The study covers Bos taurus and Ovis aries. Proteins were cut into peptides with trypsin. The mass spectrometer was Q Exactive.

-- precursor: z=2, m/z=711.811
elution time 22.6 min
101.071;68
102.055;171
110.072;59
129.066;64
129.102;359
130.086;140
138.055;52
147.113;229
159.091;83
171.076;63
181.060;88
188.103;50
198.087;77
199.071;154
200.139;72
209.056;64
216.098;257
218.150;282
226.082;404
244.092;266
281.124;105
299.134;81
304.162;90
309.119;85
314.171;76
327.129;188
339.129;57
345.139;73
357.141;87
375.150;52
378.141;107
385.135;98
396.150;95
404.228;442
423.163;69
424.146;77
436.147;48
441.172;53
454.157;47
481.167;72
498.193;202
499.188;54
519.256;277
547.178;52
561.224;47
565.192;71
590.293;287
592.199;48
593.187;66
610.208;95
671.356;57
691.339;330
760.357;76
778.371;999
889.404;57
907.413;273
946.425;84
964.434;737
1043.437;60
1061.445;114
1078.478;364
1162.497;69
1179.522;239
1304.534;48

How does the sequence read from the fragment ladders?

For precursor m/z 711.811 and charge 2+: neutral mass 1421.607 Da.

y series, C-terminal residue first, counted from water plus a proton (19.018):
y1 147.113: +128.095 = K
y2 218.150: +71.037 = A
y3 404.228: +186.078 = W
y4 519.256: +115.028 = D
y5 590.293: +71.037 = A
y6 691.339: +101.046 = T
y7 778.371: +87.032 = S
y8 907.413: +129.042 = E
y9 964.434: +57.021 = G
y10 1078.478: +114.044 = N
y11 1179.522: +101.044 = T
Last y ion to whole peptide (MH+): 243.09 = perhaps D + Q, or E + N, or G + W (order unknown)

In the b series, reading runs from the N-terminus and begins at a proton (1.007):
b2 244.092: +243.085 = perhaps D + Q, or E + N, or G + W (order unknown)
b3 345.139: +101.047 = T

Reading, N- to C-terminus: [243.085 Da]TNGESTADWAK (unresolved stretches are given as masses).

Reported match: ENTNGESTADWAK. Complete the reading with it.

EN weighs 243.086, for the gap of 243.085.
The peptide's calculated mass is 1421.606 Da.

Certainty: very strong
Annotated peaks: 102.06: a1 | 129.10: y1-H2O | 130.09: y1-NH3 | 147.11: y1 | 159.09: immonium W | 200.14: y2-H2O | 216.10: a2 | 218.15: y2 | 226.08: b2-H2O | 244.09: b2 | 327.13: b3-H2O | 345.14: b3 | 375.15: internal GEST | 404.23: y3 | 441.17: b4-H2O | 498.19: b5-H2O | 519.26: y4 | 590.29: y5 | 691.34: y6 | 760.36: y7-H2O | 778.37: y7 | 889.40: y8-H2O | 907.41: y8 | 946.43: y9-H2O | 964.43: y9 | 1061.45: y10-NH3 | 1078.48: y10 | 1162.50: y11-NH3 | 1179.52: y11